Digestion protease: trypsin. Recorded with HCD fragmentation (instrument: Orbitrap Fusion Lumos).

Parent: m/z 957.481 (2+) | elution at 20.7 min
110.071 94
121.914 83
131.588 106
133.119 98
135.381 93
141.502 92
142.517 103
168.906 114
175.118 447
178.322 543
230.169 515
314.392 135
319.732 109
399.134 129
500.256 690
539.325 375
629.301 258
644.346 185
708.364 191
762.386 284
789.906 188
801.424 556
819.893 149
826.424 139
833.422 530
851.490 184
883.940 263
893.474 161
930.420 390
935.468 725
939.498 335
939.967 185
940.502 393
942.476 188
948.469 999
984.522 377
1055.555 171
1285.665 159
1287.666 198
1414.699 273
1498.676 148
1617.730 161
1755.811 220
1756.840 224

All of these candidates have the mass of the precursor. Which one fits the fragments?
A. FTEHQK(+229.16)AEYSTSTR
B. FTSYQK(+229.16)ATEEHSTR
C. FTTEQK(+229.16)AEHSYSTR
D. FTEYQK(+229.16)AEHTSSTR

B. Ion types: b and y; matched: 4 for A, 15 for B, 4 for C and 4 for D.

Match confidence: 99%
Peak identities: 110.071 immonium H, 175.118 y1, 230.169 tag ion, 500.256 y4, 629.301 y5, 644.346 y9²⁺, 708.364 y10²⁺, 789.906 y11²⁺, 819.893 b12²⁺, 833.422 y12²⁺, 883.940 y13²⁺, 930.420 y8, 948.469 parent-H2O²⁺, 984.522 b6, 1055.555 b7, 1285.665 b9, 1287.666 y9, 1414.699 b10